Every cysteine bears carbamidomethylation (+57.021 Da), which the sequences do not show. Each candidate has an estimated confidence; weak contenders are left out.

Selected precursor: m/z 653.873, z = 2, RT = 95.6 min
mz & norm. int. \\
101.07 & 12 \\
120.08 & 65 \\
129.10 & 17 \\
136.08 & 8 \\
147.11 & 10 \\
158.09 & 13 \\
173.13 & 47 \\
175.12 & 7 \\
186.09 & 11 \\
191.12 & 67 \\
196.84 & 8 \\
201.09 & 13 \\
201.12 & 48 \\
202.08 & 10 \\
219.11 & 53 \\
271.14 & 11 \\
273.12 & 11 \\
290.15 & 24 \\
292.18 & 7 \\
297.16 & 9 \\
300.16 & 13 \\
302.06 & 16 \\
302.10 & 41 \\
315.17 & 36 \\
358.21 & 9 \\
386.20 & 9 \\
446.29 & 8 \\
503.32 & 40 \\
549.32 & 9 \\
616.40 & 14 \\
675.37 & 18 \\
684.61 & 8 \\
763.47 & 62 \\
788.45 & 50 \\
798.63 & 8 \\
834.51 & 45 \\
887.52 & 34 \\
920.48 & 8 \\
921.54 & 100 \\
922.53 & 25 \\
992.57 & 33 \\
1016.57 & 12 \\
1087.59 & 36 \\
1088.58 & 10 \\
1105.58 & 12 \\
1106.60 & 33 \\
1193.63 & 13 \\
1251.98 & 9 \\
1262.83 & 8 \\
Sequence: LSNASAFIGSVLK
Probability correct: 0.99
Modified residues: none; Molecular formula: C59H99N15O18; Monoisotopic mass: 1305.7293 Da; Matched intensity: 51%; Backbone bonds with an ion: 10 of 12; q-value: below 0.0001; Protein match: Fatty acid-binding protein DegV (BSQ49_06210, A0A3Q8CKB1); Residues: 173-185; Protein's organism: Liquorilactobacillus hordei; Measured neutral mass: 1305.731 Da; Order not shown by the fragments: S10-L12
Peak labels: y1 (147.11); y4 (446.29); y5 (503.32); y6 (616.40); y7 (763.47); y8 (834.51); y9 (921.54); y10 (992.57); y12 (1193.63); b2 (201.12); b3 (315.17); b4 (386.20); y1-H2O (129.10); b3-H2O (297.16); a2 (173.13); int NA-CO (158.09); int NA (186.09); int SN (202.08); int SNA (273.12); immonium F (120.08)
Another precursor seems to contribute: AFAEVLNSLDVK, 2+, precursor 653.36. Ions: b2 (219.11); b3 (290.15); y6 (675.37); y7 (788.45); y8 (887.52); y10 (1087.59)

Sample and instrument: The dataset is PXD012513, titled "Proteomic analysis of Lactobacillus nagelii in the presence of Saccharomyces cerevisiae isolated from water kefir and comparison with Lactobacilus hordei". Sample conditions: organism: Liquorilactobacillus hordei; strain: TMW 1.1822; material: whole culture cells; treatment: none (single culture); time: 10 hour; medium: water kefir medium. Digested with trypsin. Run on Q Exactive HF, fragmented with HCD.